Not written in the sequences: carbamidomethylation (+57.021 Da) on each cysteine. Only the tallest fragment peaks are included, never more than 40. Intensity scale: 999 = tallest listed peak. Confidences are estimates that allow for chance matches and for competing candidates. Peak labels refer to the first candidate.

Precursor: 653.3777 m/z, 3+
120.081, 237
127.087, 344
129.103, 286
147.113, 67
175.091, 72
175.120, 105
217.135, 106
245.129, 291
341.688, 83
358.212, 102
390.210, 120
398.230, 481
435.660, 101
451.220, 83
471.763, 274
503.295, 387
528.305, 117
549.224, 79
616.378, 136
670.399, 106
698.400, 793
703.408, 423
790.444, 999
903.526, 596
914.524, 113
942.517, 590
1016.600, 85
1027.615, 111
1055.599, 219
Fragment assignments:
immonium F	120.08
y1	175.12
int(PF-CO)	217.14
int(PF)	245.13
int(LPF)	358.21
y3	390.21
b7++	398.23
b8++	471.76
y4	503.30
b9++	528.31
y5	616.38
b6	698.40
y6	703.41
y7	790.44
y8	903.53
a8	914.52
b8	942.52
y9	1016.60
a9	1027.62
b9	1055.60
Proposed peptide: FRSPPLPFLLSSLLQSR - high
Modifications: none
Formula: C92H148N24O23
Precursor error: -1.9 ppm
Neutral mass: 1957.111 Da
Order taken from the database: F1-L6, Q15-S16

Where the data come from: enzyme=trypsin. MS used: Q Exactive.